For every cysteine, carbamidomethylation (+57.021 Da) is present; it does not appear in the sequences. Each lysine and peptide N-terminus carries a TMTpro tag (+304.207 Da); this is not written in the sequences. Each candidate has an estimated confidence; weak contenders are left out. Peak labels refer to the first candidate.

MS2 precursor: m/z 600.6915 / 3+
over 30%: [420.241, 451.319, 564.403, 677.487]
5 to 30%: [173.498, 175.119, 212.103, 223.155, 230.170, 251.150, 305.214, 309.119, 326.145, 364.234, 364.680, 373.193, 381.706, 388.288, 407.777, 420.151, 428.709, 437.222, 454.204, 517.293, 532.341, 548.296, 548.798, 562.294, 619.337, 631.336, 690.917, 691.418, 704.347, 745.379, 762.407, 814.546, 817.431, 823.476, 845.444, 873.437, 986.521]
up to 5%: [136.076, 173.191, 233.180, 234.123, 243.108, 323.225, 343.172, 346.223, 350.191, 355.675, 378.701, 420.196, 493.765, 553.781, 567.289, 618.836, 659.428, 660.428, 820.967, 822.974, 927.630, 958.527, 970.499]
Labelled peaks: 451.319 -> y1 +K; 564.403 -> y2 +I; 677.487 -> y3 +I; 814.546 -> y4 +H; 407.777 -> y4^2; 927.630 -> y5 +L; 690.917 -> y9^2; 420.241 -> b1 +D; 517.293 -> b2 +P; 631.336 -> b3 +N; 745.379 -> b4 +N; 873.437 -> b5 +Q; 986.521 -> b6 +L; 562.294 -> b7^2 +H; 618.836 -> b8^2 +I; 553.781 -> b7-NH3^2; 845.444 -> a5; 958.527 -> a6; 212.103 -> int. PN; 223.155 -> int. LH-CO; 243.108 -> int. NQ; 251.150 -> int. LH; 326.145 -> int. PNN; 364.234 -> int. LHI; 454.204 -> int. PNNQ; 567.289 -> int. PNNQL; 704.347 -> int. PNNQLH; 305.214 -> cleaved tag; 691.418 -> y9^2 isotope
Likeliest peptide: DPNNQLHIIK
Certainty: high, 99%
Mass error: -1.3 ppm
Share of listed intensity explained: 70%
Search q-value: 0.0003
Species: Rattus norvegicus
Measured neutral mass: 1799.053 Da
Residues the ladder does not order: none

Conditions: This sample is of Rattus norvegicus origin. Protein cleavage by trypsin. For these measurements the instrument was Orbitrap Fusion and fragmentation was done by HCD.